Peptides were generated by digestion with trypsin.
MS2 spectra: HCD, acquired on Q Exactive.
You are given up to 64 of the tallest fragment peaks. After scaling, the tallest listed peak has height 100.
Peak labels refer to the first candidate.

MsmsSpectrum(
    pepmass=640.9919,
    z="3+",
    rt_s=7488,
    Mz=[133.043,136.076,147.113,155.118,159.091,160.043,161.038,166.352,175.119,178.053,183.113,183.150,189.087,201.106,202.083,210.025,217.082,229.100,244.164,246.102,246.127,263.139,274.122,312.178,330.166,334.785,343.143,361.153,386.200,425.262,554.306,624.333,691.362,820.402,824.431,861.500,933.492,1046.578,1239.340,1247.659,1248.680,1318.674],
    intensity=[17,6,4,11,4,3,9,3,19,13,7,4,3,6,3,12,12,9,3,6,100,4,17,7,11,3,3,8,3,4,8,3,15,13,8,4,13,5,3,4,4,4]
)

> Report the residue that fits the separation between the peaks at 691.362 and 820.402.
Subtraction gives 129.040, which matches the residue mass of glutamate (E) (129.043).

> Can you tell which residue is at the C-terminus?
Arginine [R].

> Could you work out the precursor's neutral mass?
The expression (m/z − 1.00728) × 3 evaluates to 1919.954 Da.

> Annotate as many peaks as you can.
y1 at 175.119, y2 at 312.178, y3 at 425.262, y4 at 554.306, y5 at 691.362, y6 at 820.402, y7 at 933.492, y8 at 1046.578, y10 at 1247.659, y10^2+ at 624.333, y11 at 1318.674, y14^2+ at 824.431, b2 at 274.122, b3 at 361.153, b3-18 at 343.143, a1 at 133.043, a2 at 246.127, int SE-28 at 189.087, int SN at 202.083, int SE at 217.082, int LSE at 330.166

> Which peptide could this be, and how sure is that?
C(+57.02)LSELASNLLEHEIHR
Posterior probability: 99%

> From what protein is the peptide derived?
Uncharacterized protein (LtaPh_3549900, A0A640KU21, Leishmania tarentolae), residues 944 to 959.

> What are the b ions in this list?
b2 and b3.

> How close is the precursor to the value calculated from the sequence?
The calculated value is m/z 640.9914, and the resulting error is +0.8 ppm.

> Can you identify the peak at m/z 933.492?
Peak m/z 933.492 -> y7: the last 7 residues (LEHEIHR), charge 1+.